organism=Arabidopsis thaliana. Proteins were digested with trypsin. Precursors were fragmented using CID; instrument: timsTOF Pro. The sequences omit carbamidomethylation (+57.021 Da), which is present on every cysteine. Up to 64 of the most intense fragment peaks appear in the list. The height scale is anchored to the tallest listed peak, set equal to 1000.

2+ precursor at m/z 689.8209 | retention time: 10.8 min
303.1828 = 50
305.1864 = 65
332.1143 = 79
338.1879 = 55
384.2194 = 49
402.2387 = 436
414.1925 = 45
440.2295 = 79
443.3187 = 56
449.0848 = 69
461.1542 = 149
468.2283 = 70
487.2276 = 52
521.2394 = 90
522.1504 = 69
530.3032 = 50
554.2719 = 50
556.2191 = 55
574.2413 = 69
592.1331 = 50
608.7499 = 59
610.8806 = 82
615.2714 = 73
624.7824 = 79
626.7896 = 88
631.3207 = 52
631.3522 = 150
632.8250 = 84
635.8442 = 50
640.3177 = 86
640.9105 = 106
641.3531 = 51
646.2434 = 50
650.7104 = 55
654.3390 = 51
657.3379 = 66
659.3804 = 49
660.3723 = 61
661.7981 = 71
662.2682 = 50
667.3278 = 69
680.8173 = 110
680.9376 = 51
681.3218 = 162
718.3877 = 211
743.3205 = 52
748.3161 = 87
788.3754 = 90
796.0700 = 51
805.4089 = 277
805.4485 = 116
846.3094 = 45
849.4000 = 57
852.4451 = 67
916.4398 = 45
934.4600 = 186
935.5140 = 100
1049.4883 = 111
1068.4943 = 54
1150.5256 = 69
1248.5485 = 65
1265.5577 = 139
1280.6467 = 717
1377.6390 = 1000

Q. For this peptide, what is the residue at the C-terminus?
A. That is lysine (K).

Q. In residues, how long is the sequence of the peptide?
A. Residues: 13.

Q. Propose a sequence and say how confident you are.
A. IDTDESSTQPTGK 99%

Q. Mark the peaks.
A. y4 (402.2387), y8 (805.4089), y7 (718.3877), y9 (934.4600), p-NH3++ (681.3218), y6 (631.3522), internal-DTDE (461.1542), y12 (1265.5577), y10 (1049.4883), p-H2O++ (680.8173), y8-NH3 (788.3754), b7 (748.3161), internal-DTD (332.1143), y12-NH3++ (624.7824), b5 (574.2413), y11 (1150.5256), y3 (305.1864), y12-NH3 (1248.5485), b5-H2O (556.2191), y5 (530.3032), y4-H2O (384.2194), y9-H2O (916.4398)

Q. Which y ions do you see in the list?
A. y3, y4, y5, y6, y7, y8, y9, y10, y11 and y12.